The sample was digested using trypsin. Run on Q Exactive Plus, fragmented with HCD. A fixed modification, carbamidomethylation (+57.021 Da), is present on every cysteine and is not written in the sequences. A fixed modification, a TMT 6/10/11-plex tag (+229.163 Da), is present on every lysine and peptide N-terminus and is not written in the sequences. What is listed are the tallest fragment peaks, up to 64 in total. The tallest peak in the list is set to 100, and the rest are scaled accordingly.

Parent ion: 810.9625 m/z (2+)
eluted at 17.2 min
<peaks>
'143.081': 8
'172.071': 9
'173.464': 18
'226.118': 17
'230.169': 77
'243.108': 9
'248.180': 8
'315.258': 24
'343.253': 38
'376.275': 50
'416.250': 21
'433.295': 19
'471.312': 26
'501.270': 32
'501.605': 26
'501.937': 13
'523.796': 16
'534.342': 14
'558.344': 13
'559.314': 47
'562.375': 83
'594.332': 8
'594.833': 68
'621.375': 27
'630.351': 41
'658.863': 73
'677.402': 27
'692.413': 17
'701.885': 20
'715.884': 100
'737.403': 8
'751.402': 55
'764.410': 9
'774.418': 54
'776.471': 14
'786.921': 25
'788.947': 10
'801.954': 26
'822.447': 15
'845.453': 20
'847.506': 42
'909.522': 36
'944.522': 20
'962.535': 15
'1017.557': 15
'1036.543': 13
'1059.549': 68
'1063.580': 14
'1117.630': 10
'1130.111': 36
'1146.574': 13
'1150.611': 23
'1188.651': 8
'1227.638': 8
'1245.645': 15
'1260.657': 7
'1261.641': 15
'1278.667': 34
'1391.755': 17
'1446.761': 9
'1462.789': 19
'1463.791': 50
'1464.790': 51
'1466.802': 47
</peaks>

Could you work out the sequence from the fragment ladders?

Precursor m/z 810.9625 at 2+ works out to 1619.910 Da neutral mass.

y ladder as read from the C-terminus, with water plus a proton (19.018) as the base:
y1 376.275: +357.257 = K(+229.16)
y3 562.375: +186.100 = a gap (could be S + V, in either order)
y4 677.402: +115.027 = D
y5 776.471: +99.069 = V
y6 847.506: +71.035 = A
y7 962.535: +115.029 = D
y8 1063.580: +101.045 = T
y9 1150.611: +87.031 = S
y10 1278.667: +128.056 = Q
Final y -> MH+: 342.25 = L/I with the terminal +229.16

Start at 1.007 (a proton) and follow the b series from the N-terminus:
b1 343.253: +342.246 = L/I with the terminal +229.16
b2 471.312: +128.059 = Q
b3 558.344: +87.032 = S
b5 774.418: +216.074 = a gap (could be D + T, or E + S, in either order)
b6 845.453: +71.035 = A
b7 944.522: +99.069 = V
b8 1059.549: +115.027 = D
b9 1146.574: +87.025 = S
b10 1245.645: +99.071 = V
The whole peptide (MH+ - H2O) lies 357.26 above the last b ion, matching K(+229.16)

The peptide assignment is IQSTDAVDSVK, for which the calculated mass is 1619.914 Da. The mass differences alone cannot distinguish L from I.

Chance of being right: 0.99
Peak labels:
m/z 230.169: whole tag
m/z 315.258: a1
m/z 343.253: b1
m/z 376.275: y1
m/z 471.312: b2
m/z 558.344: b3
m/z 562.375: y3
m/z 677.402: y4
m/z 774.418: b5
m/z 776.471: y5
m/z 801.954: parent-18^2+
m/z 845.453: b6
m/z 847.506: y6
m/z 944.522: b7
m/z 962.535: y7
m/z 1059.549: b8
m/z 1063.580: y8
m/z 1146.574: b9
m/z 1150.611: y9
m/z 1227.638: b10-18
m/z 1245.645: b10
m/z 1260.657: y10-18
m/z 1261.641: y10-17
m/z 1278.667: y10